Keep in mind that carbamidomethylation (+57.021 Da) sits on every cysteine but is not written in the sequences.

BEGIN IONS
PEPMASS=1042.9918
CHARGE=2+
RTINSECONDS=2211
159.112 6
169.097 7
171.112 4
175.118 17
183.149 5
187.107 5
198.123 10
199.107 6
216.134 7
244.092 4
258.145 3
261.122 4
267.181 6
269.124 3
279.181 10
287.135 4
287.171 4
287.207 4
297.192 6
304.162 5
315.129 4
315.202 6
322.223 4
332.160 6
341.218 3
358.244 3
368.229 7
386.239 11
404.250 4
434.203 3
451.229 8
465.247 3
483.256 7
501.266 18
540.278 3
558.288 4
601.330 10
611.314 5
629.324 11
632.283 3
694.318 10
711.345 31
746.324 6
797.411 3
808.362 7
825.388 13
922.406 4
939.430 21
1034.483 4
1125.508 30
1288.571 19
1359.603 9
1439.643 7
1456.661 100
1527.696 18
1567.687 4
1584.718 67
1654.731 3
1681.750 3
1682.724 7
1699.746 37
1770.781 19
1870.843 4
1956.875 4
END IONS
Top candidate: KSVAN[+0.9840]GAPAYWNNPYFER
Match confidence: very strong, 99%
PTMs: deamidation on N5; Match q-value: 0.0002; Species: Flavobacterium johnsoniae; Stretches of unproven order: P14-Y15
Peak labels:
- 175.118: y1
- 304.162: y2
- 451.229: y3
- 711.345: y5
- 825.388: y6
- 939.430: y7
- 1125.508: y8
- 1288.571: y9
- 1359.603: y10
- 1456.661: y11
- 1527.696: y12
- 1584.718: y13
- 1699.746: y14
- 1770.781: y15
- 1956.875: y17
- 216.134: b2
- 315.202: b3
- 386.239: b4
- 501.266: b5
- 558.288: b6
- 629.324: b7
- 797.411: b9
- 287.135: y2-17
- 434.203: y3-17
- 694.318: y5-17
- 808.362: y6-17
- 922.406: y7-17
- 1439.643: y11-17
- 1567.687: y13-17
- 1681.750: y14-18
- 1682.724: y14-17
- 198.123: b2-18
- 199.107: b2-17
- 297.192: b3-18
- 368.229: b4-18
- 483.256: b5-18
- 540.278: b6-18
- 611.314: b7-18
- 287.207: a3
- 358.244: a4
- 601.330: a7
- 1034.483: precursor-17(2+)
- 159.112: int(SV-28)
- 169.097: int(AP)
- 171.112: int(VA)
- 187.107: int(SV)
- 244.092: int(AN[+0.9840]G)
- 258.145: int(SVA)
- 261.122: int(PY)
- 315.129: int(AN[+0.9840]GA)
- 332.160: int(PAY)
- 632.283: int(PAYWN)
- 746.324: int(PAYWNN)

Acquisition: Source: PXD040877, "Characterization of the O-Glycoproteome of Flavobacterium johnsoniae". The sample was obtained from Flavobacterium johnsoniae UW101. Recorded for this sample: strain: UW101; extract: SDS-PAGE gel bands, trypsin digest. The protein sample was treated with trypsin for digestion. Tandem mass spectra were obtained on Orbitrap Fusion Lumos.